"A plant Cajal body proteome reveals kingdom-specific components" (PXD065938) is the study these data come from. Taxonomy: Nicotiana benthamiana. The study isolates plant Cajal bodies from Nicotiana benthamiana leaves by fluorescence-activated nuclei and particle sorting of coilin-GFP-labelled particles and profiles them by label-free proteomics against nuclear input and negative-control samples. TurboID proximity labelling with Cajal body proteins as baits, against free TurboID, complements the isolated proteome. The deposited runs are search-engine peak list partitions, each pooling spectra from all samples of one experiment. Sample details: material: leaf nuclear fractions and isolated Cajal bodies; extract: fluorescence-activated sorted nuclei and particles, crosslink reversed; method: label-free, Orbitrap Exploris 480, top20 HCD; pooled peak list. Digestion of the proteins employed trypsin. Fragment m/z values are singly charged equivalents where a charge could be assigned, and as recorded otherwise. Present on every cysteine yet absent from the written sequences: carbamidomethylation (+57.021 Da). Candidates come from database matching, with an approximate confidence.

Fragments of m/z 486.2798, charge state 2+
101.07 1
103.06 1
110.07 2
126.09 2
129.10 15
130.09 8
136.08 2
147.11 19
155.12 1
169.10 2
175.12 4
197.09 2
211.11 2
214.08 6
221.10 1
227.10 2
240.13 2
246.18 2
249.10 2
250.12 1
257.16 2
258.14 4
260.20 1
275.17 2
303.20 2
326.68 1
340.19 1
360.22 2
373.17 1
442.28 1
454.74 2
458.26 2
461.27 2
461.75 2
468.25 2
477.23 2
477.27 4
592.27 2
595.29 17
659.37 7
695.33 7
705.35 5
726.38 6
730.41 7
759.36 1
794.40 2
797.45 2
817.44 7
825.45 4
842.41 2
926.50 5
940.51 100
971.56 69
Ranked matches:
#1 [Delta:H(2)C(2)]-KSAPTTGGVK | strong, 90%
Explained intensity: 24%
Cleavages seen: 8 of 9
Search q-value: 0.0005
Interpreted peaks: 129.10 [y1-H2O], 130.09 [y1-NH3], 147.11 [y1], 155.12 [b1], 246.18 [y2], 303.20 [y3], 360.22 [y4], 461.27 [y5], 477.27 [precursor-H2O++], 659.37 [y7], 726.38 [b8], 730.41 [y8], 797.45 [a9], 817.44 [y9], 825.45 [b9]